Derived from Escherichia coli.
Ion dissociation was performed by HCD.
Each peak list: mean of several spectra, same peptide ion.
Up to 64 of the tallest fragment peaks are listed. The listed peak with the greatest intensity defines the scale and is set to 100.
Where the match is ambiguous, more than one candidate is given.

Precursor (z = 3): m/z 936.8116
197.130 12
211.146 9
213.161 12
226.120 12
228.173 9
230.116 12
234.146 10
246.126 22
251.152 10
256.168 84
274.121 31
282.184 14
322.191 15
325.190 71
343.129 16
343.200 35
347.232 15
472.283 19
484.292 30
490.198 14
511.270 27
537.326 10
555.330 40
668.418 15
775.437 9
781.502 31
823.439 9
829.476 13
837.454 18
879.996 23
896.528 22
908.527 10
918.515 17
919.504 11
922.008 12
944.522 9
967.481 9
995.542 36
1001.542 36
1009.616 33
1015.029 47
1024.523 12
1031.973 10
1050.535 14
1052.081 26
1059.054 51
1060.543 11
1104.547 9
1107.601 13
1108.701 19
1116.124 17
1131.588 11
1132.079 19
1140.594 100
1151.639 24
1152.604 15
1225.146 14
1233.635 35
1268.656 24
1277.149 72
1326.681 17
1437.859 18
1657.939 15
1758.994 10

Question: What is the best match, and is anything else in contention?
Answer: [Carbamyl]-LVSWYDNETGYSNKVLDLIAHISK
Probability correct: 99%

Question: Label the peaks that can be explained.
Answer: [(234.15, "y2+"), (347.23, "y3+"), (484.29, "y4+"), (555.33, "y5+"), (668.42, "y6+"), (781.50, "y7+"), (896.53, "y8+"), (1009.62, "y9+"), (1437.86, "y13+"), (1657.94, "y15+"), (829.48, "y15++"), (1758.99, "y16+"), (880.00, "y16++"), (944.52, "y17++"), (1001.54, "y18++"), (1059.05, "y19++"), (1140.59, "y20++"), (1233.64, "y21++"), (1277.15, "y22++"), (1326.68, "y23++"), (256.17, "b2+"), (343.20, "b3+"), (537.33, "y5-H2O+"), (1050.54, "y19-NH3++"), (1131.59, "y20-H2O++"), (1132.08, "y20-NH3++"), (325.19, "b3-H2O+"), (511.27, "b4-H2O+"), (228.17, "a2+"), (213.16, "internal-VL"), (246.13, "internal-SW-CO"), (251.15, "internal-HI"), (274.12, "internal-SW"), (322.19, "internal-IAH")]

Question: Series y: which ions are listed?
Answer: y2, y3, y4, y5, y6, y7, y8, y9, y13, y15, y16, y17, y18, y19, y20, y21, y22 and y23.

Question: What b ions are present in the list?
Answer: b2 and b3.